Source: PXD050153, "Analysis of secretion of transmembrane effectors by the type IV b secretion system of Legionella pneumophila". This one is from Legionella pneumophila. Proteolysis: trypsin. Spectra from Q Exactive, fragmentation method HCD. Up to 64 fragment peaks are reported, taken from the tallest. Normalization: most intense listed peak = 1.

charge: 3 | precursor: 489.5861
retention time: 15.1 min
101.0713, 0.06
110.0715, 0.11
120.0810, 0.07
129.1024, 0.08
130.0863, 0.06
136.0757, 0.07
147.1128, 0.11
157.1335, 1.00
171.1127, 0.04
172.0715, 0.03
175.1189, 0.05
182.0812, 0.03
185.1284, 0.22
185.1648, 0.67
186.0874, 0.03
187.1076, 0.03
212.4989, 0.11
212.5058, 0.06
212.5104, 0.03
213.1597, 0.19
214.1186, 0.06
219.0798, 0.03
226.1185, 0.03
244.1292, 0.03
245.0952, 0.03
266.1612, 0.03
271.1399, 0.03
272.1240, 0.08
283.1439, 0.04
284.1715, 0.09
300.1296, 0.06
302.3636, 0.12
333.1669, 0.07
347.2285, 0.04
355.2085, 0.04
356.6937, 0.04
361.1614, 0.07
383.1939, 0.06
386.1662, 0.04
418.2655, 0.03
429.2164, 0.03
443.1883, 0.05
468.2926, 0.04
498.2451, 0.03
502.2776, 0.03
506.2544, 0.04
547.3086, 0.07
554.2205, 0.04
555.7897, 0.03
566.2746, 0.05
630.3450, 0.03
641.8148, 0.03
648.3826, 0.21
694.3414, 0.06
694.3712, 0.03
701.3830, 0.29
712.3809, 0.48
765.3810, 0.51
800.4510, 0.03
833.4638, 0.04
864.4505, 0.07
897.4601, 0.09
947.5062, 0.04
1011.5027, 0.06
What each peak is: 157.13 [a2], 712.38 [y6], 185.13 [b2], 648.38 [y6-CH4SO], 147.11 [y1], 110.07 [Imm-H], 897.46 [y8], 284.17 [y2], 129.10 [y1-H2O], 272.12 [GDV internal], 130.09 [y1-NH3], 101.07 [Imm-Q], 300.13 [NGQ internal], 1011.50 [y9], 566.27 [PM[+15.9949]LAH internal], 356.69 [y6 2+], 468.29 [y4], 833.46 [y8-CH4SO], 386.17 [GDVN internal], 355.21 [y3], 947.51 [y9-CH4SO], 506.25 [y9 2+], 555.79 [y10 2+], 641.81 [y12 2+], 266.16 [y2-H2O], 429.22 [PM[+15.9949]LA internal], 271.14 [VNG internal]
Suggested sequence: AIGDVNGQPM[+15.9949]LAHK [99%]
Elemental formula: C62H103N19O20S; Cleavages seen: 9 of 13; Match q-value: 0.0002; Taxon: Legionella pneumophila; Cleavage: one end was not made by the enzyme